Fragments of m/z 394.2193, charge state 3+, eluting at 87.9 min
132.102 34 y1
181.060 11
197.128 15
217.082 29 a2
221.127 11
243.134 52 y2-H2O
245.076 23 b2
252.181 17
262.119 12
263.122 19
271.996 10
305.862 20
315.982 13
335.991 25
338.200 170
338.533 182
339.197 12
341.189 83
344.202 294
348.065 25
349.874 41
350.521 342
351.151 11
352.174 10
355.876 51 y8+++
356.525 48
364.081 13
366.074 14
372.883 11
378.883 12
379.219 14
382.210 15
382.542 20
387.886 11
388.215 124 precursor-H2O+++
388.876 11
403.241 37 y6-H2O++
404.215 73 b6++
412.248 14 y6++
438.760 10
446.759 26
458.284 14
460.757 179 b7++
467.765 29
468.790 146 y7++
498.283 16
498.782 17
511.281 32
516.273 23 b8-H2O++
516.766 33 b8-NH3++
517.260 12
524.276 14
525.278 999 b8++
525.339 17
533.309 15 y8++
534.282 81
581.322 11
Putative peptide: DELRRHLEL
How sure: 99%
Close rivals: none found
Elemental formula: C50H85N17O16
Theoretical neutral mass: 1179.6360 Da
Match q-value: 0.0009
From protein: N-alpha-acetyltransferase 10 (NAA10, P41227)
Taxon: Homo sapiens
Residues the ladder does not order: R4-H6

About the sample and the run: In terms of species, the sample is from Homo sapiens. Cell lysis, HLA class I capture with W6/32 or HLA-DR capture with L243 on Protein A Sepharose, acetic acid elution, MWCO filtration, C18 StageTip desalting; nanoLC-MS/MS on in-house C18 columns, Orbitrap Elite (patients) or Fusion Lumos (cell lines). Experimental condition: material: peripheral blood mononuclear cells; clinical group: acute myeloid leukemia; extract: HLA-bound peptides (immunoprecipitation). The peptides were not produced by a protease digestion step. Ions fragmented via CID.